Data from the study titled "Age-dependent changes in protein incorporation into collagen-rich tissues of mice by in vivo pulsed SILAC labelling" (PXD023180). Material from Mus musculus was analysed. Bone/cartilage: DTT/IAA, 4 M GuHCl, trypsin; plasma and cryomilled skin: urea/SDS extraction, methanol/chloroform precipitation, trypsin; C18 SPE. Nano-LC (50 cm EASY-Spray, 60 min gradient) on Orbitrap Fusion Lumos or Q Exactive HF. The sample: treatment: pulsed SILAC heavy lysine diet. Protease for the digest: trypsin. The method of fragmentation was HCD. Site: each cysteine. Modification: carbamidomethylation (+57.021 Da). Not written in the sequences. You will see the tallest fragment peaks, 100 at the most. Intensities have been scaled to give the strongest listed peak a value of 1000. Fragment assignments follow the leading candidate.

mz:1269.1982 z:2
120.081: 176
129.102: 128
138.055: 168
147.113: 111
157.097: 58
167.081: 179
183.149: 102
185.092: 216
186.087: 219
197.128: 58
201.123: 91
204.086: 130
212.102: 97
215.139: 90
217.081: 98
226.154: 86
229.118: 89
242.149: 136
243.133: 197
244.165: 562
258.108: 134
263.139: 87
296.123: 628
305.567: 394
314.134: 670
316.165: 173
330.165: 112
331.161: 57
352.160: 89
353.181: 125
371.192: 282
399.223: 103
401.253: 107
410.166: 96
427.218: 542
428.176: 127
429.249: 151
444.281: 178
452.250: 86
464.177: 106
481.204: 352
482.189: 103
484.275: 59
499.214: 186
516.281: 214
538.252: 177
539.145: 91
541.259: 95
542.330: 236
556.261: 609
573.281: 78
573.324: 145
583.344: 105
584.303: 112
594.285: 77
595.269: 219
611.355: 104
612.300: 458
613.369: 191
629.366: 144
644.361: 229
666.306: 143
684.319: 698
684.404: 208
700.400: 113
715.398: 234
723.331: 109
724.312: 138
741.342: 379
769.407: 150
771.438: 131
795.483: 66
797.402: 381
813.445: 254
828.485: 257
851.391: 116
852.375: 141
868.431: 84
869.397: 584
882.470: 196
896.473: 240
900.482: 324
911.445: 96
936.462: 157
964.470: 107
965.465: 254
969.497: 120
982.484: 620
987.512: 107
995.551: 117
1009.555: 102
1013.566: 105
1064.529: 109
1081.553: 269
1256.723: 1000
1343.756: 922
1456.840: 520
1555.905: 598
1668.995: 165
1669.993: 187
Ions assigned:
- 147.11: y1 +K
- 244.17: y2 +P
- 444.28: y4 +SL
- 573.32: y5 +E
- 644.36: y6 +A
- 715.40: y7 +A
- 828.49: y8 +L
- 1256.72: y12
- 1343.76: y13 +S
- 1456.84: y14 +L
- 1555.91: y15 +V
- 1669.00: y16 +I
- 186.09: b2 +AN
- 499.21: b5 +PSE
- 612.30: b6 +L
- 741.34: b7 +E
- 869.40: b8 +Q
- 982.48: b9 +I
- 1081.55: b10 +V
- 129.10: y1-H2O
- 226.15: y2-H2O
- 352.16: b4-H2O
- 481.20: b5-H2O
- 482.19: b5-NH3
- 594.29: b6-H2O
- 595.27: b6-NH3
- 723.33: b7-H2O
- 724.31: b7-NH3
- 851.39: b8-H2O
- 852.38: b8-NH3
- 964.47: b9-H2O
- 965.47: b9-NH3
- 1064.53: b10-NH3
- 584.30: a6
- 157.10: internal-PS-CO
- 167.08: internal-PS-H2O
- 185.09: internal-PS
- 201.12: internal-LS
- 212.10: internal-NP
- 215.14: internal-EL-CO
- 217.08: internal-SE
- 242.15: internal-QI
- 243.13: internal-EL
- 258.11: internal-EQ
- 296.12: internal-PSE-H2O
- 314.13: internal-PSE
- 316.17: internal-PAF
- 330.17: internal-SEL
- 353.18: internal-LEQ-H2O
- 371.19: internal-LEQ
- 427.22: internal-PSEL
- 428.18: internal-NPSE
- 429.25: internal-PAFI
- 484.28: internal-LEQI
- 542.33: internal-PAFIL
- 556.26: internal-PSELE
- 613.37: internal-PAFILA
- 684.32: internal-PSELEQ
- 120.08: immonium F
- 1669.99: y16 13C
Interpretation: ANPSELEQIVLSPAFILAAESLPK
How sure: high
Calculated mass: 2536.3789 Da | Error: +1.2 ppm | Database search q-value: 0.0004 | Precursor neutral mass: 2536.382 Da | Cleavage: one end was not made by the enzyme | Order not fixed by the main ion series: A1-N2, P3-E5, P13-I16, S21-L22